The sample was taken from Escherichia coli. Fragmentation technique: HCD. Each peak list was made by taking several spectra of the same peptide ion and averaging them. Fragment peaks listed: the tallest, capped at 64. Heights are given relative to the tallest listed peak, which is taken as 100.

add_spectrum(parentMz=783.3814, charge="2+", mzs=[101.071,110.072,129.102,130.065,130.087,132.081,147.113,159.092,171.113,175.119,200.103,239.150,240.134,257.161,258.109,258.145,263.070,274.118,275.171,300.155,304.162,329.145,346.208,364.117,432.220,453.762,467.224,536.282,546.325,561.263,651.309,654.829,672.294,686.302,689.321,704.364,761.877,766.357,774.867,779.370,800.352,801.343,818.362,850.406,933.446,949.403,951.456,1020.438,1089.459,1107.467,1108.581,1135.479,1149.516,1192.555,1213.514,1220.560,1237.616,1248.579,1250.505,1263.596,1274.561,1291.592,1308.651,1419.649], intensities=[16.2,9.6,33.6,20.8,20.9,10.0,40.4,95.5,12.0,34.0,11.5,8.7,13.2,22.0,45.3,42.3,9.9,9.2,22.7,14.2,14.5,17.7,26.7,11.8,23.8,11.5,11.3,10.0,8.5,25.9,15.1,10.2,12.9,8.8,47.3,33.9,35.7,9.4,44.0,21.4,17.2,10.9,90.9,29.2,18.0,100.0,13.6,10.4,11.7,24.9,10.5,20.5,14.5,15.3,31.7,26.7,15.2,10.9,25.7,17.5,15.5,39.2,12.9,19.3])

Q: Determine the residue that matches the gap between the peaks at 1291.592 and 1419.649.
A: Observed 128.057, residue mass 128.059, matched to glutamine (Q).

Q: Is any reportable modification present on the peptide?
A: Yes (carbamylation on the N-terminus).

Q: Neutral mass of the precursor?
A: The expression (m/z − 1.00728) × 2 evaluates to 1564.748 Da.

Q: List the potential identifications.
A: [Carbamyl]-DVAESDRGFSLAQK
Conf.: very high, 99%
Lower-ranked matches: nothing close

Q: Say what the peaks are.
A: immonium Q 101.071 | y1-H2O+ 129.102 | y1-NH3+ 130.087 | y1+ 147.113 | y2-H2O+ 257.161 | b2+ 258.109 | y2-NH3+ 258.145 | y2+ 275.171 | internal VAE 300.155 | b3+ 329.145 | y3+ 346.208 | y8++ 453.762 | y5+ 546.325 | y12++ 654.829 | y13++ 704.364 | prec-NH3++ 774.867 | b9+ 1020.438 | b10-H2O+ 1089.459 | b10+ 1107.467 | y10+ 1108.581 | a11+ 1192.555 | b11+ 1220.560 | y11+ 1237.616 | a12+ 1263.596 | b12-NH3+ 1274.561 | b12+ 1291.592 | y12+ 1308.651 | b13+ 1419.649